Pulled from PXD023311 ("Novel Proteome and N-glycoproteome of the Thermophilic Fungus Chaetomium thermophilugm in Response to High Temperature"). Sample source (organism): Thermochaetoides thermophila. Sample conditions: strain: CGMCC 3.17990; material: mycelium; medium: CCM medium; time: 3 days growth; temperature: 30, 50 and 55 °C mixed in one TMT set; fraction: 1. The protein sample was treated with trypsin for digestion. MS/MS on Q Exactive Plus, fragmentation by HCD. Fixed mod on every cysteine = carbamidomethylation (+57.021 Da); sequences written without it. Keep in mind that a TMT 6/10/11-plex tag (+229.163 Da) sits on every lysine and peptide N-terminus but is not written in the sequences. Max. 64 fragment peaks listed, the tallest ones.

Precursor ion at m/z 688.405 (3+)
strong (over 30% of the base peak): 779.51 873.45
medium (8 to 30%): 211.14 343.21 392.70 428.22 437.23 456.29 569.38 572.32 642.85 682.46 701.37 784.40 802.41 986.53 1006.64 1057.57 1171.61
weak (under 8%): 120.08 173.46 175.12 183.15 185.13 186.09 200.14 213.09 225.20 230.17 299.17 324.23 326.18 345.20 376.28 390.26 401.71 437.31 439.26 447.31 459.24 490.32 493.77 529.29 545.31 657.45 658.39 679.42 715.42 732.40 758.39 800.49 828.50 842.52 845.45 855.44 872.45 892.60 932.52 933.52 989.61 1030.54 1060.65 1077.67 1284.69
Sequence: DNLETALANLPLILPAR
ID confidence: 0.99
Close rivals: -
Modified residues: only the fixed ones; Cleavages seen: 15 of 16; Protein match: Zn(2)-C6 fungal-type domain-containing protein (CTHT_0011190, G0S0T7); Taxon: Chaetomium thermophilum
Fragment assignments: 175.12 [y1] | 183.15 [internal LP-CO] | 185.13 [internal AL] | 186.09 [internal AN] | 211.14 [internal LP] | 230.17 [tag ion] | 299.17 [internal LAN] | 324.23 [internal LPL] | 326.18 [y3-NH3] | 343.21 [y3] | 345.20 [b1] | 390.26 [y7++] | 437.31 [internal LPLI] | 439.26 [y4-NH3] | 456.29 [y4] | 459.24 [b2] | 569.38 [y5] | 572.32 [b3] | 682.46 [y6] | 701.37 [b4] | 779.51 [y7] | 784.40 [b5-H2O] | 802.41 [b5] | 845.45 [a6] | 855.44 [b6-H2O] | 873.45 [b6] | 892.60 [y8] | 986.53 [b7] | 989.61 [y9-NH3] | 1006.64 [y9] | 1057.57 [b8] | 1060.65 [y10-NH3] | 1077.67 [y10] | 1171.61 [b9] | 1284.69 [b10]